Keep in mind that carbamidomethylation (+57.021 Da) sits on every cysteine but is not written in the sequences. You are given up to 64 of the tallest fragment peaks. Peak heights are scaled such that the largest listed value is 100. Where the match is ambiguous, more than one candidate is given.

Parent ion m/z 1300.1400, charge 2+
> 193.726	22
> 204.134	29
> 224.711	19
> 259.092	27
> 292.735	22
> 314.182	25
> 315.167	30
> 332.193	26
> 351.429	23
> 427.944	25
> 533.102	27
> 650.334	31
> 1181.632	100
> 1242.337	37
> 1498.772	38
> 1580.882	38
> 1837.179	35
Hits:
  EEIVDTNGAGDAFVGGFLSQFIQGK (confidence 60%)
  something unlisted (confidence 40%)
Neutral mass: 2598.265 Da
Matched peaks:
y2	204.134
b2	259.092
y3-18	314.182
y3-17	315.167
y3	332.193
y11	1181.632

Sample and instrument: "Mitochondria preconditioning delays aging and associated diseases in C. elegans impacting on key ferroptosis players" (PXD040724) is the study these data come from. Organism of origin: Caenorhabditis elegans. Recorded for this sample: material: whole worms; extract: tryptic digest of worm lysate. Digestion protease: trypsin. Spectrometer: Q Exactive.